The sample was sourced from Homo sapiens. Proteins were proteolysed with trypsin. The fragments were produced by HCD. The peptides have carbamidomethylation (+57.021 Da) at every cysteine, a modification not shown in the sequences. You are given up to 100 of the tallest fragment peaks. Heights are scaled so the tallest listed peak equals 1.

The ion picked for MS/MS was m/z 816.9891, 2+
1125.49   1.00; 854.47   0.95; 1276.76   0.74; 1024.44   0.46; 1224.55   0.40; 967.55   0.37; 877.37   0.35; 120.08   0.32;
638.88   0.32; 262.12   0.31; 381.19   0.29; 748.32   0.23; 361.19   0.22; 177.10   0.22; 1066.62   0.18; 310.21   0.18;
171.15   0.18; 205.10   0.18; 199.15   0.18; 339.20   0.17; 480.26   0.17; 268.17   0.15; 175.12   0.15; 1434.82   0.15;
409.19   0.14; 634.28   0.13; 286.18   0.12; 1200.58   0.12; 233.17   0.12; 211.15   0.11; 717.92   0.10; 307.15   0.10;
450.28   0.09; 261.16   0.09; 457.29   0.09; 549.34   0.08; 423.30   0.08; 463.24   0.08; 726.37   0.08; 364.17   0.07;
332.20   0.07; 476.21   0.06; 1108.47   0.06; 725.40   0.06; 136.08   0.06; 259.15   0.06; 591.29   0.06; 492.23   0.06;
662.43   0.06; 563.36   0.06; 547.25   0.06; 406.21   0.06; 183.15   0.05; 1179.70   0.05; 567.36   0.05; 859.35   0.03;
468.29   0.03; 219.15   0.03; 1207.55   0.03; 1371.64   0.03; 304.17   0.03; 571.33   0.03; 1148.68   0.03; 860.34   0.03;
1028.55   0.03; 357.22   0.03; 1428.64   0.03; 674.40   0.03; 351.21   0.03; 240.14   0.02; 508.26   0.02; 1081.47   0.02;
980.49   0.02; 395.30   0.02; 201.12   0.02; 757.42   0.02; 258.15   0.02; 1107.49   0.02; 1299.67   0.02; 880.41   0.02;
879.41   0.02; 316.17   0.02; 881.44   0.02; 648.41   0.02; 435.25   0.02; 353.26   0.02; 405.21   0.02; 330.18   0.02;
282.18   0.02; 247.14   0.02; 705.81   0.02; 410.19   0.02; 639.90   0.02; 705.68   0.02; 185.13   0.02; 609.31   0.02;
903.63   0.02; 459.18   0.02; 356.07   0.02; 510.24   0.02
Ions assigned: {"y4": 457.29, "y5": 571.33, "y6": 757.42, "y7": 854.47, "y8": 967.55, "y9": 1066.62, "y10": 1179.70, "y11": 1276.76, "y11++": 638.88, "y12++": 674.40, "y13": 1434.82, "y13++": 717.92, "b2": 199.15, "b3": 286.18, "b4": 357.22, "b6": 567.36, "b3-H2O": 268.17, "b4-H2O": 339.20, "b6-H2O": 549.34, "b7-H2O": 648.41, "a2": 171.15, "int(VSA-H2O)": 240.14, "int(VSA)": 258.15, "int(APL)": 282.18, "int(PLV)": 310.21, "int(PLVL)": 423.30}
Putative peptide: VVSAPLVLPWNPGRK
Posterior probability: 99%
Calculated mass: 1631.9511 Da
Intensity explained: 38%
Source protein: Leucine-rich repeat neuronal protein 2 (LRRN2, O75325)
Position in protein: 681-695
Protein's organism: Homo sapiens